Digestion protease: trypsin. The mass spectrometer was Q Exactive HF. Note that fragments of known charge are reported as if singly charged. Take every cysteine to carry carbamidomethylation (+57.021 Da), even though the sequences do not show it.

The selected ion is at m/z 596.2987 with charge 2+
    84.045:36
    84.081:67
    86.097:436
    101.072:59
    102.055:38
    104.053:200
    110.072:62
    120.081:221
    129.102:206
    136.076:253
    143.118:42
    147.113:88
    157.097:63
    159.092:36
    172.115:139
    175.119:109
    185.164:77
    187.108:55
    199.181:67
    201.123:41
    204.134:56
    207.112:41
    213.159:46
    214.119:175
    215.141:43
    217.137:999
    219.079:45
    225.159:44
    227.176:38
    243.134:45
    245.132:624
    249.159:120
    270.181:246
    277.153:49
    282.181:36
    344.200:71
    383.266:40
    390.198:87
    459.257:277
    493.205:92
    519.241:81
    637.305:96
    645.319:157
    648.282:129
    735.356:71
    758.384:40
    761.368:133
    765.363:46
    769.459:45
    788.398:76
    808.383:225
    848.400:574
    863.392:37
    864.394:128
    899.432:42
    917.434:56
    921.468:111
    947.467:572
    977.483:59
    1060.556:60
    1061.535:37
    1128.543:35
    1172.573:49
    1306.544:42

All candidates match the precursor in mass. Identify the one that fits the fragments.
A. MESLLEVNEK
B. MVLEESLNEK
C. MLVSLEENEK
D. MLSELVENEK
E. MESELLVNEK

C (MLVSLEENEK). Tally of matched b and y ions: 3 for A, 5 for B, 10 for C, 6 for D and 3 for E.

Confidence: firm, 99%
Matched peaks: 147.113: y1, 390.198: y3, 519.241: y4, 648.282: y5, 761.368: y6, 848.400: y7, 947.467: y8, 1060.556: y9, 245.132: b2, 344.200: b3, 129.102: y1-H2O, 217.137: a2, 185.164: LV-CO internal, 187.108: VS internal, 201.123: SL internal, 213.159: LV internal, 215.141: LE-CO internal, 243.134: LE internal, 84.045: imm(E-H2O), 84.081: imm(K-NH3), 86.097: imm(L/I), 102.055: imm(E), 104.053: imm(M)